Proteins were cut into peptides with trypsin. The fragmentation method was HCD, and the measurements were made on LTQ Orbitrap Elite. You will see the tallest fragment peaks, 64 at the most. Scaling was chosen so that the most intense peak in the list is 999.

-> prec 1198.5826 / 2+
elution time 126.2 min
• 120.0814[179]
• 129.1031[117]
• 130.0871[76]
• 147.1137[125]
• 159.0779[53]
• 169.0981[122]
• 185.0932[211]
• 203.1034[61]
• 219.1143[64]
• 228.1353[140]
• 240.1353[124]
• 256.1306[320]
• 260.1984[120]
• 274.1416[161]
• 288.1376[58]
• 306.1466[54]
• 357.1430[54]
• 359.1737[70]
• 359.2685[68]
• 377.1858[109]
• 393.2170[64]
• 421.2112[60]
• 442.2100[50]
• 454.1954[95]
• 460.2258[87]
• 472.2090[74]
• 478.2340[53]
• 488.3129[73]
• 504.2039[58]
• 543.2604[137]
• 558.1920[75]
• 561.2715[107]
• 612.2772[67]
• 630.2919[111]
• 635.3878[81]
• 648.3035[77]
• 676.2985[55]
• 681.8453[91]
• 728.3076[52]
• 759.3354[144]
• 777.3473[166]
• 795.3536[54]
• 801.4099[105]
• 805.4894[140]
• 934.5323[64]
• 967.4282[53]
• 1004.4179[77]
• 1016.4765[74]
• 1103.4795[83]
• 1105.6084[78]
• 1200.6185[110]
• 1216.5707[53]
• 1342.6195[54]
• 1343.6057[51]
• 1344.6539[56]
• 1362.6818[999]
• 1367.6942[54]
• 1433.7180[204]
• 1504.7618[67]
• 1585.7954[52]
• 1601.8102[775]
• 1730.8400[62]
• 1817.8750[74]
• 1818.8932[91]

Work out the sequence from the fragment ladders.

Precursor: m/z 1198.5826; charge: 2+; neutral mass: 2395.151 Da.

y ions, from the C-terminus, starting at water plus a proton (19.018):
y1 147.1137: +128.0959 = K
y2 260.1984: +113.0847 = L/I
y3 359.2685: +99.0701 = V
y4 488.3129: +129.0444 = E
y5 635.3878: +147.0749 = F
y7 805.4894: +170.1016 = a gap that fits A + V, or G + L/I (order open)
y8 934.5323: +129.0429 = E
y10 1105.6084: +171.0761 = a gap that fits G + N (order open)
y12 1362.6818: +257.0734 = a gap that fits C(+57.02) + P (order open)
y13 1433.7180: +71.0362 = A
y14 1504.7618: +71.0438 = A
y15 1601.8102: +97.0484 = P
y16 1730.8400: +129.0298 = E
y17 1817.8750: +87.0350 = S
From the final y ion to the whole peptide (MH+): 578.28 = unidentified residues

Stepping through the b ions from the N-terminus, beginning from a proton (1.007):
b2 203.1034: +202.0961 = a gap that fits A + M, or T + T (order open)
b3 274.1416: +71.0382 = A
b4 421.2112: +147.0696 = F
b5 478.2340: +57.0228 = G
b 795.3536: +317.1196 = a gap that fits M + W (order open)

Across the two ladders, b 478.2340 to the complement of y 1817.8750: 101.06 = T

The steps fix [202.0961]AFGTSEPAA[257.0734][171.0761]E[170.1016]FEVLK, where a mass stands for residues that they leave open. Leu and Ile weigh the same, so both are written L.

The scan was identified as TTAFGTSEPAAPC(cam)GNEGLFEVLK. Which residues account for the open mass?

TT weighs 202.095, for the gap of 202.0961.
PC(cam) weighs 257.083, for the gap of 257.0734.
GN weighs 171.064, for the gap of 171.0761.
GL weighs 170.106, for the gap of 170.1016.
Its calculated mass is 2395.137 Da, and the precursor gives 2395.151.

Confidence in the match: confident
Annotation: 120.0814: Imm-F, 129.1031: y1-H2O+, 130.0871: y1-NH3+, 147.1137: y1+, 159.0779: internal GT, 169.0981: internal PA, 185.0932: b2-H2O+, 203.1034: b2+, 219.1143: internal AF, 240.1353: internal PAA, 256.1306: b3-H2O+, 260.1984: y2+, 274.1416: b3+, 288.1376: internal FGT-H2O, 306.1466: internal FGT, 359.2685: y3+, 377.1858: internal TAFG, 393.2170: a4+, 421.2112: b4+, 460.2258: b5-H2O+, 478.2340: b5+, 488.3129: y4+, 561.2715: b6-H2O+, 635.3878: y5+, 648.3035: b7-H2O+, 681.8453: y12++, 777.3473: b8-H2O+, 795.3536: b8+, 801.4099: y15++, 805.4894: y7+, 934.5323: y8+, 1016.4765: b11-H2O+, 1105.6084: y10+, 1362.6818: y12+, 1433.7180: y13+, 1504.7618: y14+, 1601.8102: y15+, 1730.8400: y16+, 1817.8750: y17+, 1818.8932: y17+ 13C